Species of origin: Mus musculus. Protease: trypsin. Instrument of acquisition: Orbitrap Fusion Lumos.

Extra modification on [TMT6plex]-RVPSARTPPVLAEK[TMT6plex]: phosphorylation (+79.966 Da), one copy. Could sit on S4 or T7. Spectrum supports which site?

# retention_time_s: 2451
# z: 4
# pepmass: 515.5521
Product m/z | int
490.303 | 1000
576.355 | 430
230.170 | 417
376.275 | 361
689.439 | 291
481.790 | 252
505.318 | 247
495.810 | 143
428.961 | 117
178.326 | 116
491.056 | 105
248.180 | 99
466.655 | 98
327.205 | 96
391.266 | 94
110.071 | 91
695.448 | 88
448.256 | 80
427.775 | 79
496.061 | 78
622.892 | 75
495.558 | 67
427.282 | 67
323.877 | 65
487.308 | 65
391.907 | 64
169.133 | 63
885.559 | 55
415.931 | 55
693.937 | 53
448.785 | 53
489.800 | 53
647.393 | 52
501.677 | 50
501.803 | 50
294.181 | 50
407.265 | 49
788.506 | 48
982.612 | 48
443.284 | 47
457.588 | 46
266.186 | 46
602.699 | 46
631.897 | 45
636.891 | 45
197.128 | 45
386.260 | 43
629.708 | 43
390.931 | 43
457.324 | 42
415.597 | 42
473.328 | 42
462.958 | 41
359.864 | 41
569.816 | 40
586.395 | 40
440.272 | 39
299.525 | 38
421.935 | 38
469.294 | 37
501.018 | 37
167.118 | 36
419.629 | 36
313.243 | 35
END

Putting the modification on T7 matches b6+++ at 299.525 and b6++ at 448.785; putting it on S4 does not. The modification is placed on T7, which gives [TMT6plex]-RVPSART[Phospho]PPVLAEK[TMT6plex].

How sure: 95%
Assignments:
  376.275 y1
  505.318 y2
  576.355 y3
  689.439 y4
  788.506 y5
  885.559 y6
  443.284 y6++
  982.612 y7
  448.785 b6++
  299.525 b6+++
  359.864 b7+++
  457.588 b10+++
  487.308 y2-H2O
  440.272 b6-NH3++
  490.303 b7-H3PO4++
  636.891 b10-H3PO4++
  491.056 prec-H3PO4++++
  169.133 int(VP-CO)
  197.128 int(VP)
  294.181 int(PPV)
  407.265 int(PPVL)
  230.170 tag ion